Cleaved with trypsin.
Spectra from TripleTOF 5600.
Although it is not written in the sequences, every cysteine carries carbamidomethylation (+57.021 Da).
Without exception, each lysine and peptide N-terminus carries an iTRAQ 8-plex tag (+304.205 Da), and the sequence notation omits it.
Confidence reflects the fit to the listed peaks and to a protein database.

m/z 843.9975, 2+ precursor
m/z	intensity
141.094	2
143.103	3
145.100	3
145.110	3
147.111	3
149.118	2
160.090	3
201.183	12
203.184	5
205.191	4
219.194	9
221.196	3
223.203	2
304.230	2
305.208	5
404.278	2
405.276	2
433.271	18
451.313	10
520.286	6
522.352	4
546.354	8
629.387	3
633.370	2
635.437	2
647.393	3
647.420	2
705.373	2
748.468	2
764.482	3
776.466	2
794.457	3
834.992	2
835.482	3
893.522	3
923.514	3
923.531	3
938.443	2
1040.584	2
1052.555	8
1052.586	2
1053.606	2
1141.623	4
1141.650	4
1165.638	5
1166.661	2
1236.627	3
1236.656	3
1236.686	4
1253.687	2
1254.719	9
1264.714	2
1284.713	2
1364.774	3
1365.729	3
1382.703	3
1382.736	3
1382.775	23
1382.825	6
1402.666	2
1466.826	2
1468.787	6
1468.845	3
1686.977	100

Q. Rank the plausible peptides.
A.
1) QLTFEEIAK: very high, 99%

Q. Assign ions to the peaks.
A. 405.28 is a1; 433.27 is b1; 451.31 is y1; 522.35 is y2; 546.35 is b2; 629.39 is b3-H2O; 635.44 is y3; 647.39 is b3; 764.48 is y4; 776.47 is b4-H2O; 794.46 is b4; 834.99 is precursor-H2O++; 835.48 is precursor-NH3++; 893.52 is y5; 923.51 is b5; 1040.58 is y6; 1052.56 is b6; 1141.65 is y7; 1165.64 is b7; 1236.69 is b8; 1254.72 is y8; 1686.98 is precursor

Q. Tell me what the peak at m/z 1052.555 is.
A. At m/z 1052.555: b6, corresponding to the first 6 residues (QLTFEE), charge 1+.